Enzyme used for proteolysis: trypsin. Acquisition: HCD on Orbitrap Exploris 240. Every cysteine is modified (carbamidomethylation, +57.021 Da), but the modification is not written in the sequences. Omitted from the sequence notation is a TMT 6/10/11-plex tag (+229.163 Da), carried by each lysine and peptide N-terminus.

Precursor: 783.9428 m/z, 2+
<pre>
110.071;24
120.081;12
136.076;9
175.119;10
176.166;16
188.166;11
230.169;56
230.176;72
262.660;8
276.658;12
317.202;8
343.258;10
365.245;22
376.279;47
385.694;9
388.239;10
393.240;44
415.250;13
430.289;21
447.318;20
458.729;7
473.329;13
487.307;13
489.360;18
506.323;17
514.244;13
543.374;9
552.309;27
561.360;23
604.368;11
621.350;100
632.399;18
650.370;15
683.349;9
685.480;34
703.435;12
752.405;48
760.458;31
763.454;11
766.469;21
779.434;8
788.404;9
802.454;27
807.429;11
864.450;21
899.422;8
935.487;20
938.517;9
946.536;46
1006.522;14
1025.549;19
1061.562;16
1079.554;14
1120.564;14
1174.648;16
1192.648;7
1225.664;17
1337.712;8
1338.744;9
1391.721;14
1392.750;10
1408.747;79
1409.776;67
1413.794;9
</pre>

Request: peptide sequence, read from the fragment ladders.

At charge 2+, a precursor m/z of 783.9428 gives a neutral mass of 1565.871 Da.

For the y series, read from the C-terminus and start from water plus a proton (19.018):
y1 376.279: +357.261 = K(+229.16)
y2 447.318: +71.039 = A
y3 561.360: +114.042 = N
y4 632.399: +71.039 = A
y5 703.435: +71.036 = A
y6 760.458: +57.023 = G
y7 946.536: +186.078 = W
y8 1061.562: +115.026 = D
y9 1174.648: +113.086 = L/I
Delta (MH+ - last y): 392.23 = Y with the terminal +229.16

b series | from N-terminus | start H+ (1.007):
b1 393.240: +392.233 = Y with the terminal +229.16
b2 506.323: +113.083 = L/I
b3 621.350: +115.027 = D
b4 807.429: +186.079 = W
b5 864.450: +57.021 = G
b6 935.487: +71.037 = A
b7 1006.522: +71.035 = A
b8 1120.564: +114.042 = N
Taking water and the last b ion from MH+ leaves 428.30 = possibly A + K(+229.16)

YLDWGAANAK, calculated mass 1565.861 Da, is the peptide that was matched. The masses do not tell L from I, so that choice is not read from the ladders.

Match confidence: 0.90
Fragment ions:
376.279	y1
447.318	y2
561.360	y3
632.399	y4
703.435	y5
760.458	y6
946.536	y7
1061.562	y8
1174.648	y9
393.240	b1
506.323	b2
621.350	b3
807.429	b4
864.450	b5
935.487	b6
1006.522	b7
1120.564	b8
430.289	y2-NH3
365.245	a1
779.434	a4
136.076	immonium Y
230.169	tag ion